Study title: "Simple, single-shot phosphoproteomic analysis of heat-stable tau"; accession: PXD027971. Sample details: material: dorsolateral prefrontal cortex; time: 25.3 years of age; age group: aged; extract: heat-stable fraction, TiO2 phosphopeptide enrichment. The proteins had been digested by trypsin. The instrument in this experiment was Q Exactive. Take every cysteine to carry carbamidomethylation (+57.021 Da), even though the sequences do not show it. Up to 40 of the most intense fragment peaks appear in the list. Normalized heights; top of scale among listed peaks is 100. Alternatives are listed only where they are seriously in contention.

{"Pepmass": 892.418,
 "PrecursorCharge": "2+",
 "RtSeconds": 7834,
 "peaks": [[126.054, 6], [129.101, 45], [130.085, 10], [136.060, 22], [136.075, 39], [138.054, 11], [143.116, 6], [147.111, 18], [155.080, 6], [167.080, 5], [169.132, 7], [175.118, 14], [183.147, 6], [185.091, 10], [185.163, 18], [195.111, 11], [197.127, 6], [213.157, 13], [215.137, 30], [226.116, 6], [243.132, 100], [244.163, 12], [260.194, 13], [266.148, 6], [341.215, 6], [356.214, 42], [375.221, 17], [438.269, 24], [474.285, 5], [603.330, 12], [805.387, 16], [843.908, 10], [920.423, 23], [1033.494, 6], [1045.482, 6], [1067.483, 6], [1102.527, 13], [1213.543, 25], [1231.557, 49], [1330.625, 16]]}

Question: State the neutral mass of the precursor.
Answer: The m/z less the proton mass (1.00728), all multiplied by 2, is 1782.821 Da.

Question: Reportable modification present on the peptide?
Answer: Yes. Modification(s): phosphorylation on S6.

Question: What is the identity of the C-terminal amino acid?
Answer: K (lysine).

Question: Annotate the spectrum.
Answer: y1 = 147.111 | y2 = 260.194 | y3 = 375.221 | y4 = 474.285 | y5 = 603.330 | y7 = 805.387 | y9 = 1033.494 | b2 = 243.132 | b3 = 356.214 | y1-H2O = 129.101 | y1-NH3 = 130.085 | y11-H3PO4 = 1231.557 | y12-H3PO4 = 1330.625 | a2 = 215.137 | LV-CO internal = 185.163 | LV internal = 213.157

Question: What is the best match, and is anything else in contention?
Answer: LELVES[+79.9663]LDSDEVDLK - very strong, 99%